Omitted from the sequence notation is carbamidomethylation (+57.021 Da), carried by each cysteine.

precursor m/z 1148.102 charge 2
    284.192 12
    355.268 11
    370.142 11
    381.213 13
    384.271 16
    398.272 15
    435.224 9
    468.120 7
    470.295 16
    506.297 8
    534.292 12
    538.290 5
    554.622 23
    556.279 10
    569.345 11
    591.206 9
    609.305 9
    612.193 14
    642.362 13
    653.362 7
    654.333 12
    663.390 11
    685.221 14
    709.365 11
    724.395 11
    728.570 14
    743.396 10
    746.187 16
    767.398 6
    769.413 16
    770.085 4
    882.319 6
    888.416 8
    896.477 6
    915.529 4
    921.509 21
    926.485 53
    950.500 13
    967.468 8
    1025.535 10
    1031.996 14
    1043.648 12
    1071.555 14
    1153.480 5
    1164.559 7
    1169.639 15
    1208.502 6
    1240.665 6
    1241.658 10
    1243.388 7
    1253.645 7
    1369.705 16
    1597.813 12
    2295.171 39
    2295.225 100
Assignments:
926.485  y9
769.413  b7
1369.705  b13
1169.639  b11
284.192  b3
1597.813  y16
569.345  b5
1025.535  y10
435.224  y4-17
Proposed sequence: LGLVWEASDVVTVFANAATGFK, 90%
Mods: none
Formula: C107H163N25O31
Calculated monoisotopic mass: 2294.1947 Da
Bond coverage: 7 of 21
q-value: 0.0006
Protein: TonB-dependent outer membrane channel HutA (hutA, A0A0H3CA06)
Protein positions: 473-494
Organism: Caulobacter vibrioides
Observed mass: 2294.189 Da
Residues the ladder does not order: L1-L3, V4-W5, S8-V11, F14-K22

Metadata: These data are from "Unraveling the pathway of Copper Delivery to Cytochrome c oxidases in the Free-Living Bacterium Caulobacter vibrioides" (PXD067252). organism=Caulobacter vibrioides NA1000. The study examines how Caulobacter vibrioides delivers copper to its aa3-type and cbb3-type cytochrome c oxidases, including the roles of the FixI ATPase, the PccA chaperone, CtaG and the outer membrane receptor TccA. Label-free proteomics compared whole-cell proteomes of wild type and Cu-trafficking or oxidase mutants, and of cells grown aerobically or microaerobically in PYE medium. Sample conditions: strain: NA1000; material: whole cells. Proteolysis was carried out with trypsin. What were the spectra measured on? timsTOF Pro.